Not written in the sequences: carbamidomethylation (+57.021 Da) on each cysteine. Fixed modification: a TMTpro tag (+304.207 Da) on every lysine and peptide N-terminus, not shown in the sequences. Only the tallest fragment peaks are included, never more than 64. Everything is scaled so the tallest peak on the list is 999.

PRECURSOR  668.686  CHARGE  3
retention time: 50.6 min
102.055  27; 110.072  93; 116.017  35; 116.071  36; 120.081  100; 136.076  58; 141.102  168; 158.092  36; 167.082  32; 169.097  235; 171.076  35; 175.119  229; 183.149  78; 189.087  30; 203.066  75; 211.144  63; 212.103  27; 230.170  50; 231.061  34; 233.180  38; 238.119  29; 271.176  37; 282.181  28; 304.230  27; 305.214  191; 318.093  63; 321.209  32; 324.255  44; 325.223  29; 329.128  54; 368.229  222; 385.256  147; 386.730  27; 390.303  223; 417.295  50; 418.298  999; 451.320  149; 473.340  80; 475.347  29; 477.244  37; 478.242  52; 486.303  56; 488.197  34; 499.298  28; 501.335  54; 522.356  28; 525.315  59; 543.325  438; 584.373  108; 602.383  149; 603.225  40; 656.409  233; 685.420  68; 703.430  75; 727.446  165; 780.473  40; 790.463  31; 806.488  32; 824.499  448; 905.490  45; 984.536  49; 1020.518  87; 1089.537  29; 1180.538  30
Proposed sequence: LPSTSDDCPAIGTPLR
Conf.: 99%
Calculated mass: 2003.0318 Da | Explained intensity: 80% | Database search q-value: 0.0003 | Protein match: Mediator of RNA polymerase II transcription subunit 1 (MED1, Q15648) | Location: 793-808 | Protein's organism: Homo sapiens | Neutral mass: 2003.036 Da | Residues the ladder does not order: P2-S3, P14-L15
Fragment ions: 418.30 (b1), 824.50 (y8), 543.33 (y5), 169.10 (internal-PA), 656.41 (y6), 175.12 (y1), 390.30 (a1), 368.23 (y3-NH3), 305.21 (tag ion), 141.10 (internal-PA-CO), 727.45 (y7), 602.38 (b3), 385.26 (y3), 584.37 (b3-H2O), 1020.52 (b7), 183.15 (internal-PL-CO), 703.43 (b4), 203.07 (internal-SD), 685.42 (b4-H2O), 211.14 (internal-PL), 318.09 (internal-SDD), 525.32 (y5-H2O), 486.30 (y4), 329.13 (internal-CPA), 984.54 (y9), 905.49 (b6), 603.23 (internal-PSTSDD), 271.18 (y2-NH3), 158.09 (y1-NH3), 171.08 (internal-ST-H2O), 488.20 (internal-PSTSD), 231.06 (internal-DD), 806.49 (y8-H2O), 790.46 (b5), 189.09 (internal-ST), 1180.54 (b8), 282.18 (internal-PAI)

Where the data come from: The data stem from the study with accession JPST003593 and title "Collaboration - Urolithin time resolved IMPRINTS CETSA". Sample origin: Homo sapiens. Sample conditions: strain: HEK293; material: cells; fraction: 8. Digestion enzyme: trypsin. The spectra come from Q Exactive, and fragmentation was by HCD.